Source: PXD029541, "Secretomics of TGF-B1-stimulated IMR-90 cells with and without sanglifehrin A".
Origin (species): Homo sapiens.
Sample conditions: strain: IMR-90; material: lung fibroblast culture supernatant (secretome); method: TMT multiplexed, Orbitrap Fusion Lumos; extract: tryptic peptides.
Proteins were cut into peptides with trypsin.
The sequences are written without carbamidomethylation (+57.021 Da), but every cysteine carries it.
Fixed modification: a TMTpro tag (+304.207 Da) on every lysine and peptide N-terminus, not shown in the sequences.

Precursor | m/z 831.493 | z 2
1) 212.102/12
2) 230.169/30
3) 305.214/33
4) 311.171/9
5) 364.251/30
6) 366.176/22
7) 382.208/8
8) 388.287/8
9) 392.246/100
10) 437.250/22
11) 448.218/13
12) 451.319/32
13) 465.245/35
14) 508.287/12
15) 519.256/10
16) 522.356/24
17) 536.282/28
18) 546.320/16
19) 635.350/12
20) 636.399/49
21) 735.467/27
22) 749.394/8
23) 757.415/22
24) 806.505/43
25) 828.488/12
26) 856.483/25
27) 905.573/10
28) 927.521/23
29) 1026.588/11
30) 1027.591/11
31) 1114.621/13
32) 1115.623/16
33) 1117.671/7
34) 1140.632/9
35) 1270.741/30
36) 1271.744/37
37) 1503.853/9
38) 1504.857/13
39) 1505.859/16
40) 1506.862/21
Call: SPGPNVAVNAK (secure, 99%)
Modified residues: only the fixed ones; Formula: C61[13C]14H126N16[15N]4O21; Calculated mass: 1660.9757 Da; Intensity explained: 76%; Bonds covered: 8 of 10; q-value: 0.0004; Species: Homo sapiens; Observed mass: 1660.971 Da; Residues the ladder does not order: P2-G3, P4-N5
Assignments: 212.102 (int PN), 305.214 (tag ion), 311.171 (int PNV), 364.251 (a1), 366.176 (int PGPN), 382.208 (int PNVA), 392.246 (b1), 451.319 (y1), 465.245 (int PGPNV), 522.356 (y2), 536.282 (int PGPNVA), 546.320 (b3), 636.399 (y3), 735.467 (y4), 757.415 (b5), 806.505 (y5), 828.488 (a6), 856.483 (b6), 905.573 (y6), 927.521 (b7), 1026.588 (b8), 1027.591 (b8+i), 1140.632 (b9), 1270.741 (y10), 1271.744 (y10+i)